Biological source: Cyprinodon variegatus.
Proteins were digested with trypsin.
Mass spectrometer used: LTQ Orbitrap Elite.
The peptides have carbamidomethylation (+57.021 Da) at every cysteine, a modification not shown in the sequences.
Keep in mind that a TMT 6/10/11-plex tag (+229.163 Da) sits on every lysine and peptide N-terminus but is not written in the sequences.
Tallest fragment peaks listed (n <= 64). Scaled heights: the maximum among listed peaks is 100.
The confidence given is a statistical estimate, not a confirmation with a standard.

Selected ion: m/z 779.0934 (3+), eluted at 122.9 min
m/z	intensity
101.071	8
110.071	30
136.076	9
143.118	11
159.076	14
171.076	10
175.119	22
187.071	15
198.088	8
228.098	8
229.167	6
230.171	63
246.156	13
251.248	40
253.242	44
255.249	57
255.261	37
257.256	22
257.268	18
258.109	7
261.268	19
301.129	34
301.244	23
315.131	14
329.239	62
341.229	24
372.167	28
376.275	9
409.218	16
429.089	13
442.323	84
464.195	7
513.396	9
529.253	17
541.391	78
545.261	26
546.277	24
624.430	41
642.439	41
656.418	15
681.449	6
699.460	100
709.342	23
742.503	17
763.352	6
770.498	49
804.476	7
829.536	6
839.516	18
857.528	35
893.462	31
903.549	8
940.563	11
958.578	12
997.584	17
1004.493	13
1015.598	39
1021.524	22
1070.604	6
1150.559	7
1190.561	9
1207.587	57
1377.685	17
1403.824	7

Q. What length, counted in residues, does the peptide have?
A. Residues: 20.

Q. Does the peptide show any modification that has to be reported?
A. No reportable modification.

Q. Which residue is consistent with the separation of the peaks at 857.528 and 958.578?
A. The gap comes to 101.050. The residue that fits is threonine (T), residue mass 101.048.

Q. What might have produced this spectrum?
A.
* VLVTGASTGIGEQIAYHYAR (99%)

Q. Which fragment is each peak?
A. 699.460: b5, 442.323: b2, 541.391: b3, 230.171: intact tag, 329.239: b1, 1207.587: y10, 770.498: b6, 642.439: b4, 624.430: b4-18, 1015.598: b9, 857.528: b7, 301.129: YH internal, 893.462: y7, 110.071: Imm-H, 372.167: AYH internal, 546.277: y4, 301.244: a1, 709.342: y5, 1021.524: y8, 175.119: y1, 839.516: b7-18, 1377.685: y12, 997.584: b9-18, 742.503: a6, 529.253: y4-17, 409.218: y3, 187.071: GE internal, 315.131: GEQ internal, 159.076: TG internal, 246.156: y2, 1004.493: y8-17, 958.578: b8, 940.563: b8-18, 1190.561: y10-17, 136.076: Imm-Y, 513.396: a3, 101.071: Imm-Q, 258.109: EQ internal, 1150.559: y9, 464.195: YHY internal, 681.449: b5-18, 829.536: a7, 763.352: y6-17
Probable co-eluting peptide: VLVDVSNNLK [z=2] - 376.275: y1, 656.418: b4, 804.476: y5, 903.549: y6, 1070.604: b8